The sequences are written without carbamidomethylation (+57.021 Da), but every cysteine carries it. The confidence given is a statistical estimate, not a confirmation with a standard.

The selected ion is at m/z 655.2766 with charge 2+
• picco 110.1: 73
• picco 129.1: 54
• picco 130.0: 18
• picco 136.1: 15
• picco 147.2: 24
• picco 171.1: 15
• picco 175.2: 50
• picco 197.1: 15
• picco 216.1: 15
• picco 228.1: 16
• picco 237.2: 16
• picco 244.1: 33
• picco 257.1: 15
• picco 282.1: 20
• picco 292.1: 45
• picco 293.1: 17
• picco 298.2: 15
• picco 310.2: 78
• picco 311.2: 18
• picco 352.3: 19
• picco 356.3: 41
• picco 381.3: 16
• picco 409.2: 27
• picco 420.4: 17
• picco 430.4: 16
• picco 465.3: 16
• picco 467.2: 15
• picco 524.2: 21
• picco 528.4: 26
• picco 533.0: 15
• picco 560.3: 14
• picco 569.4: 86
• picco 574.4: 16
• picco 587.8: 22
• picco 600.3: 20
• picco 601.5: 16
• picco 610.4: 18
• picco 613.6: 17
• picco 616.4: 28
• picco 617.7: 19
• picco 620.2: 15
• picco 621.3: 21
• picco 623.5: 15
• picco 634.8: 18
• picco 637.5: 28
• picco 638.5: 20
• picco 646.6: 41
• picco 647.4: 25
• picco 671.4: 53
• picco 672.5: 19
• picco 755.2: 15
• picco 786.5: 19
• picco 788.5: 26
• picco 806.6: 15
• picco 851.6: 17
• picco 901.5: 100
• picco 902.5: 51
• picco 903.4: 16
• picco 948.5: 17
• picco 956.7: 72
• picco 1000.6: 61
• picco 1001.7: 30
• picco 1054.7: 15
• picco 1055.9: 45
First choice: GDHVDDAYFDR
Chance of being right: 0.99
Mods: none; Formula: C56H76N16O21; Theoretical neutral mass: 1308.5371 Da; From protein: Uncharacterized protein (TGME49_315510, A0A125YVR2); Residues: 179-189
Fragment annotation:
- imm(H), 110.1
- imm(Y), 136.1
- y(1), 175.2
- a(3), 282.1
- b(3)-H2O, 292.1
- b(3), 310.2
- a(4), 381.3
- b(4), 409.2
- b(5), 524.2
- y(9)^2+, 569.4
- y(4), 600.3
- b(6)-H2O, 621.3
- p-H2O^2+, 646.6
- y(5), 671.4
- y(5) isotope, 672.5
- y(6), 786.5
- y(7), 901.5
- y(7) isotope, 902.5
- y(8), 1000.6
- y(8) isotope, 1001.7

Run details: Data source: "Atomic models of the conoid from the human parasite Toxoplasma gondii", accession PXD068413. The origin of the sample is Toxoplasma gondii. Proteolysis: trypsin. The mass spectrometer used for acquisition was Orbitrap Eclipse. MS2 resolution: low (0.5 m/z tolerance).